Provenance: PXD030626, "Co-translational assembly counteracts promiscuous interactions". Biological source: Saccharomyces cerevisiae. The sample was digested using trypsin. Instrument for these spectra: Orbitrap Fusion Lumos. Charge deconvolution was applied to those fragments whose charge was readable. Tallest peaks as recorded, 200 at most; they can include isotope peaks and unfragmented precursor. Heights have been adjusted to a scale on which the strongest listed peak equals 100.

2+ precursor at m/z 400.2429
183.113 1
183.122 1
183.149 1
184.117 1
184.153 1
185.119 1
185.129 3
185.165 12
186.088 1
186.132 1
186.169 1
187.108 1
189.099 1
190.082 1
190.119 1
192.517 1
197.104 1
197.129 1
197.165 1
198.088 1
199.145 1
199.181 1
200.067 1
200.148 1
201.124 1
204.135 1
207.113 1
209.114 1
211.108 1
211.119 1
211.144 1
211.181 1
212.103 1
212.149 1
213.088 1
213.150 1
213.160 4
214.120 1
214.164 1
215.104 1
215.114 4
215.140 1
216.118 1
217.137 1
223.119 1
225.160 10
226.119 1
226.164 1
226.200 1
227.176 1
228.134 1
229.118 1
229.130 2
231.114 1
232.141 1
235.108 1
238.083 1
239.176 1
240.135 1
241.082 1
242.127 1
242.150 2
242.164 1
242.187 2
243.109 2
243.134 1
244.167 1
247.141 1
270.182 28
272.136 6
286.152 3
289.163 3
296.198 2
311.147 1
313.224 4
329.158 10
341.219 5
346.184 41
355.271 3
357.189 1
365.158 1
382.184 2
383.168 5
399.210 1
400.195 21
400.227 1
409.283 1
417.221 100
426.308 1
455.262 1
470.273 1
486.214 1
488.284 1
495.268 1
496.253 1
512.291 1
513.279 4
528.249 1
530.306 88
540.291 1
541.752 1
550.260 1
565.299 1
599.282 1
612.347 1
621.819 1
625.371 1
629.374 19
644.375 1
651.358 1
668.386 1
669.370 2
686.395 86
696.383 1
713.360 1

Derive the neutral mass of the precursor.
Computed: 798.471 Da. Method: (m/z − 1.00728) × 2.

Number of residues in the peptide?
Its length is 9 residues.

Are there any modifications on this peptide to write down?
No, there is none to report.

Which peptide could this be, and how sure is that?
IGVIAGGGR, almost certain

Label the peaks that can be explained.
y5 = 417.221, y6 = 530.306, y8 = 686.395, y4 = 346.184, b3 = 270.182, y7 = 629.374, VI-28 internal = 185.165, y4-17 = 329.158, y3-17 = 272.136, GVIA internal = 341.219, y2-17 = 215.114, y6-17 = 513.279, VI internal = 213.160, IA internal = 185.129, y3 = 289.163, IAG internal = 242.150, AGGG internal = 243.109, y8-17 = 669.370, a3 = 242.187, y2 = 232.141, VI-28 internal isotope = 186.169, AGG internal = 186.088, y5^2 = 209.114, y7-17 = 612.347, b8 = 625.371, VI internal isotope = 214.164, y2-17 isotope = 216.118, IA internal isotope = 186.132

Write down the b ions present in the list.
b3 and b8.

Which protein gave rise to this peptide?
Large ribosomal subunit protein uL2B (RPL2B, P0CX46), residues 166 to 174.

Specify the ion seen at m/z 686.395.
The peak at m/z 686.395 is assigned to y8, which represents the last 8 residues (GVIAGGGR), charge 1+.